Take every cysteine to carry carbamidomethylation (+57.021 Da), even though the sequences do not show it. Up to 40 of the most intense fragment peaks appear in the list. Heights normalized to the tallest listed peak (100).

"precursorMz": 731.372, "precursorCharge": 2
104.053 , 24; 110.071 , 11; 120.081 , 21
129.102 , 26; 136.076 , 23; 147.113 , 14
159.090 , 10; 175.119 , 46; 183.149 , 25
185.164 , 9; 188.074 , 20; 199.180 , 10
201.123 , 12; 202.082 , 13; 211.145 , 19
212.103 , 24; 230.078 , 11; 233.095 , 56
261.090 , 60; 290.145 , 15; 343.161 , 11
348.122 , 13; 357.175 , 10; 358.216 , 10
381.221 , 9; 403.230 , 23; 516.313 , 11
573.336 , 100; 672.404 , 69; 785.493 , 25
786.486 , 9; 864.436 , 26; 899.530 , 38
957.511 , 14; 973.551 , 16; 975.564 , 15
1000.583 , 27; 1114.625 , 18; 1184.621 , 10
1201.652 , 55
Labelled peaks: y1+ = 175.119; y2+ = 290.145; y3+ = 403.230; y4+ = 516.313; y5+ = 573.336; y6+ = 672.404; y7+ = 785.493; y8+ = 899.530; y9+ = 1000.583; y10+ = 1114.625; y11+ = 1201.652; b2+ = 261.090; b3+ = 348.122; y11-NH3+ = 1184.621; a2+ = 233.095; internal-SN = 202.082; M immonium = 104.053
Candidate: MESNTNLVGLLDR
Match confidence: firm
Formula: C60H104N18O22S
Intensity explained: 63%
Protein match: Glycogen [starch] synthase (PSYICH_LOCUS8756, A0A9P0GFC7)
Residues: 13-25
Taxon: Psylliodes chrysocephalus
Neutral mass: 1460.729 Da
Residues whose order the peaks leave open: M1-E2

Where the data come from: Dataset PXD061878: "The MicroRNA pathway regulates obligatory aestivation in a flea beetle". Taxon: Psylliodes chrysocephalus. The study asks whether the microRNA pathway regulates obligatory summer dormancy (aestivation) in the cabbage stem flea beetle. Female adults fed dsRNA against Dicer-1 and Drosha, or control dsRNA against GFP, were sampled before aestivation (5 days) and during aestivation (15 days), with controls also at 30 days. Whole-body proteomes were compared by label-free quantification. Conditions of this sample: material: whole body, adult females (pool of 4). Peptides were produced with trypsin as the protease. Tandem mass spectra were obtained on Q Exactive by means of HCD fragmentation.